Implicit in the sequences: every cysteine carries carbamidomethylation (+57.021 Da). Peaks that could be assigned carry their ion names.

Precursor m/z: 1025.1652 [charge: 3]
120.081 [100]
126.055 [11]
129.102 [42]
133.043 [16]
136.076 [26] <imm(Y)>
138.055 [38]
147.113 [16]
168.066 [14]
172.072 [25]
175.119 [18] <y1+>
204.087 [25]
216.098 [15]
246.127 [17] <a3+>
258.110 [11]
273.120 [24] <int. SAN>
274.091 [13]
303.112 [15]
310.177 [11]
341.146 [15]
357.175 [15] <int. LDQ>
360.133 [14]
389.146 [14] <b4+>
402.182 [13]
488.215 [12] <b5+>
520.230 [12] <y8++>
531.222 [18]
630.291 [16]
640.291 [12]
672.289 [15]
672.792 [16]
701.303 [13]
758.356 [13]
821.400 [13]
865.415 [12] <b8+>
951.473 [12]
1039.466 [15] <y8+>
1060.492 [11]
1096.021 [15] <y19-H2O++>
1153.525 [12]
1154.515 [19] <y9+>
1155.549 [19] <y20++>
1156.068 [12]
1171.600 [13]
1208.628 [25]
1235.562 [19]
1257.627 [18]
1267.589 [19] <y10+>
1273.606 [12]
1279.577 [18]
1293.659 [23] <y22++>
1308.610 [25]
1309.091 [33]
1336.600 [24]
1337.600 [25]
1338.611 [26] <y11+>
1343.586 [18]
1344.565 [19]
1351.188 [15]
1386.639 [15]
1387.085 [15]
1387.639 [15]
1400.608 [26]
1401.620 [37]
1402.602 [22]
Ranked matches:
* AAMDVYLTQVKDSANKALDQLDDTEYR [0.90]
Modified residues: none
Theoretical neutral mass: 3072.4710 Da
Precursor error: +0.9 ppm
Intensity explained: 23%
Bonds covered: 9 of 26
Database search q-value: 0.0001
Species: Dicentrarchus labrax
Precursor neutral mass: 3072.474 Da

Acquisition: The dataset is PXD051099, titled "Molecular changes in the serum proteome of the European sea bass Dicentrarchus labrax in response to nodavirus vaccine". The sample was taken from Dicentrarchus labrax. Sample details: material: blood serum. The proteins had been digested by trypsin. Data acquired on Orbitrap Exploris 480.